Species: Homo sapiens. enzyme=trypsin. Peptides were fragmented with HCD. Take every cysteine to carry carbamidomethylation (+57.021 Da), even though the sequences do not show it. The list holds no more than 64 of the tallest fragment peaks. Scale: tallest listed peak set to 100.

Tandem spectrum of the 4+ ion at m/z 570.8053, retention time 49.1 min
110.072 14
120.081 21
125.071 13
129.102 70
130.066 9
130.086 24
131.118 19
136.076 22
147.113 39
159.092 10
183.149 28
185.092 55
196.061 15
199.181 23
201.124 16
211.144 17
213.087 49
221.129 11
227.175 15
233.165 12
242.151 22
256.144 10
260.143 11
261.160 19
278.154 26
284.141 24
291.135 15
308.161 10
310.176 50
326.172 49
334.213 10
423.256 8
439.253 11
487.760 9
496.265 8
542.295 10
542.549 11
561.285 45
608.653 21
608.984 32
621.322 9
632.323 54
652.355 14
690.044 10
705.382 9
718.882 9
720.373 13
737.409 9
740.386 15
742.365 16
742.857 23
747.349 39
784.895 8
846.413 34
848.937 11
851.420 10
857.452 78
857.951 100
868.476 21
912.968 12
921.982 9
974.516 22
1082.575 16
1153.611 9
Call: DPLLQPGRGQIMKVDAPWMK
Certainty: secure
Competing matches: n/a
Mods: none
Theoretical neutral mass: 2279.1919 Da
Precursor mass error: +0.1 ppm
Explained intensity: 65%
Bond coverage: 11 of 19
Protein match: D-amino-acid oxidase (DAO, P14920)
Species: Homo sapiens
Order taken from the database: D1-P2, P6-M12, P17-W18
Annotation: 857.951 -> y15++ 13C, 857.452 -> y15++, 129.102 -> y1-H2O, 185.092 -> a2, 632.323 -> y5, 326.172 -> b3, 213.087 -> b2, 561.285 -> y4, 747.349 -> y6, 147.113 -> y1, 846.413 -> y7, 183.149 -> internal PL-CO, 278.154 -> y2, 130.086 -> y1-NH3, 284.141 -> internal PW, 199.181 -> internal LL-CO, 242.151 -> internal LQ, 974.516 -> y8, 211.144 -> internal PL, 227.175 -> internal LL, 652.355 -> y17+++, 912.968 -> y16-NH3++, 848.937 -> y15-NH3++, 439.253 -> b4, 260.143 -> y2-H2O, 308.161 -> b3-H2O, 690.044 -> y18+++, 159.092 -> imm W, 256.144 -> internal PW-CO, 487.760 -> y8++, 496.265 -> internal PGRGQ